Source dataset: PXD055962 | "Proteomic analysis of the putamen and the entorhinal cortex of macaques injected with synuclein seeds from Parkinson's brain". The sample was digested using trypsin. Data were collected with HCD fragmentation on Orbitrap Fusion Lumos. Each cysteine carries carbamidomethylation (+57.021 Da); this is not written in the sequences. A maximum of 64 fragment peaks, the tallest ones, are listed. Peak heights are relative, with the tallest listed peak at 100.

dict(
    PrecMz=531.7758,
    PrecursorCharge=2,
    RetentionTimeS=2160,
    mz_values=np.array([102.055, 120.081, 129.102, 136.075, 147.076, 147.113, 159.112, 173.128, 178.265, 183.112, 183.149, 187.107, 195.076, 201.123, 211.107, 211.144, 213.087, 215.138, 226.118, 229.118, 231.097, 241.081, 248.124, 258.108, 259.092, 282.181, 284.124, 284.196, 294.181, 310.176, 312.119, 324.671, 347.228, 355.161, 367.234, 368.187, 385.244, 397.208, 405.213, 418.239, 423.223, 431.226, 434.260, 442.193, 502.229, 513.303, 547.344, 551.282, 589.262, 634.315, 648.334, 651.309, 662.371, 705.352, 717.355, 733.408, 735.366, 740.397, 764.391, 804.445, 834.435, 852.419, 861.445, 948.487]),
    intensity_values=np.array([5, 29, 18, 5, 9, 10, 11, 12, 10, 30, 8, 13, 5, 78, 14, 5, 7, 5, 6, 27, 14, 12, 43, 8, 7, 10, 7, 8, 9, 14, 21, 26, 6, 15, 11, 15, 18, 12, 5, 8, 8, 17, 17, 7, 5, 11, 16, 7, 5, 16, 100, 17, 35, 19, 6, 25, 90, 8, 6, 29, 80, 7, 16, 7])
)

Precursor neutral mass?
It is 1061.537 Da, since (m/z − 1.00728) × 2 gives that value.

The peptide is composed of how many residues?
Residue count: 9.

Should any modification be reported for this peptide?
No modification to report.

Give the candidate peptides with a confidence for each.
EVVSPQEFK, probability 99%

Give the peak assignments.
y1+ (147.113); y2+ (294.181); y3+ (423.223); y4+ (551.282); y5+ (648.334); y5++ (324.671); y6+ (735.366); y6++ (368.187); y7+ (834.435); b2+ (229.118); y1-H2O+ (129.102); y3-H2O+ (405.213); y6-H2O+ (717.355); b2-H2O+ (211.107); b3-H2O+ (310.176); b4-H2O+ (397.208); a1+ (102.055); a2+ (201.123); internal VS-CO (159.112); internal VS (187.107); internal PQ (226.118); internal QE (258.108); internal PQE (355.161); internal SPQE (442.193); internal PQEF (502.229); F immonium (120.081)
Likely co-fragmented peptide: EEAADLSSLK (2+, m/z 531.77): b2+ (259.092); y3+ (347.228); y4+ (434.260); y5+ (547.344); y6+ (662.371); y7+ (733.408); y8+ (804.445)